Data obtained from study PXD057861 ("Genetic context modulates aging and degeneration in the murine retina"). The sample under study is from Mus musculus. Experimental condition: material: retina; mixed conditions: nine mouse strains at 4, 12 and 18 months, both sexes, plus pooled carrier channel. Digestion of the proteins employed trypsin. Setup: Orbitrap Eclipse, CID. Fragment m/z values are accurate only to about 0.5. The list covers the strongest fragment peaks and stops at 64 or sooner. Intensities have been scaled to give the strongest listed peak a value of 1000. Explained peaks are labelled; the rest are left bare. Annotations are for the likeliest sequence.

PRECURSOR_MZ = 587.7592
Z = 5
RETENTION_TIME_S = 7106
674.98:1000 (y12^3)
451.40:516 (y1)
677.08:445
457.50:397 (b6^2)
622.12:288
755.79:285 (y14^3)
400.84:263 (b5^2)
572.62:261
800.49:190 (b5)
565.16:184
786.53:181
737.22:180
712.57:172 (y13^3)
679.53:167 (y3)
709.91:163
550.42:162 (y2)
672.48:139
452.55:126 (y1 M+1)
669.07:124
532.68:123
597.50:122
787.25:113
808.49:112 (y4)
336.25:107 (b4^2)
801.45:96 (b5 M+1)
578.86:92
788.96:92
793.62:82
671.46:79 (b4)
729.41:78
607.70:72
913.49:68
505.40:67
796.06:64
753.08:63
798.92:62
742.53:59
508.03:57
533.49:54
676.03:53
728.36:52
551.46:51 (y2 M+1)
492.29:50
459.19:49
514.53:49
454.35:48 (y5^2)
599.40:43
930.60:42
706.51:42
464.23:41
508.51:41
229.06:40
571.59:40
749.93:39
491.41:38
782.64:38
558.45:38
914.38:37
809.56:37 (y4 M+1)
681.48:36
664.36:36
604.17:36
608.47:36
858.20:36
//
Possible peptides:
1) [+304.2071]-PGIVELPTLEELK[+304.2071]VEEVK[+304.2071]	secure
Mods: a TMTpro tag on the N-terminus, a TMTpro tag on K13 and a TMTpro tag on K18
Molecular formula: C116[13C]21H231N23[15N]6O39
Theoretical neutral mass: 2933.7511 Da
Mass error: +2.9 ppm
Explained intensity: 48%
Cleavages seen: 8 of 17
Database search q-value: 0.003
Protein match: NADH dehydrogenase [ubiquinone] 1 alpha subcomplex subunit 8 (Ndufa8, Q9DCJ5)
Location: 2-19
Protein's organism: Mus musculus
Residues the ladder does not order: P1-V4, P7-K13